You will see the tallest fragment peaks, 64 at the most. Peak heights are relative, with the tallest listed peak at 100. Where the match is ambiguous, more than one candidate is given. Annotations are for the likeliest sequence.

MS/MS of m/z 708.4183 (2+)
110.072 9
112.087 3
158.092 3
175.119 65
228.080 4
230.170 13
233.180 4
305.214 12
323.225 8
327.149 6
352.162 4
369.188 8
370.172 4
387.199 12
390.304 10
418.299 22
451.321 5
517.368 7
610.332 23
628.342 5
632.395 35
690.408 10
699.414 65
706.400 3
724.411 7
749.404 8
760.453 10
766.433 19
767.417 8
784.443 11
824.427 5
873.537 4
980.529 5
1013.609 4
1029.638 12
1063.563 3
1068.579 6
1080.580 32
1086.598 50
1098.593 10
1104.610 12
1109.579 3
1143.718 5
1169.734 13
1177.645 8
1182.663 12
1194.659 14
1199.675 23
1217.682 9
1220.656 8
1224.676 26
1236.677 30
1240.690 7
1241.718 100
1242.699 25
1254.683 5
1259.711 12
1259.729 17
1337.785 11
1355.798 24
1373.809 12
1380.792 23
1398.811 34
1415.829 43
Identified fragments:
- y1 +R, 175.119
- y3 +PD, 387.199
- y6 +QIR, 784.443
- b1 +(tmtpro)-I, 418.299
- b2 +V, 517.368
- b3 +D, 632.395
- b4 +Q, 760.453
- b5 +I, 873.537
- b6 +R, 1029.638
- b8 +PD, 1241.718
- y1-NH3, 158.092
- y3-H2O, 369.188
- y3-NH3, 370.172
- y6-H2O, 766.433
- y6-NH3, 767.417
- y8-H2O, 980.529
- a1, 390.304
- prec-H2O(2+), 699.414
- prec, 1415.829
- immonium R-NH3, 112.087
- intact tag, 305.214
Best hit: (tmtpro)-IVDQIRPDR - 99%
Chemical formula: C55[13C]7H107N17[15N]2O18 | Matched intensity: 45% | Order taken from the database: P7-D8

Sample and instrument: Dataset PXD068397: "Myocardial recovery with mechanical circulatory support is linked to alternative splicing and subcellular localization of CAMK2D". Organism(s): Homo sapiens. Digestion protease: trypsin. The spectra were recorded on Q Exactive HF-X. Fragments with a clear isotope pattern were recalculated as singly charged ions.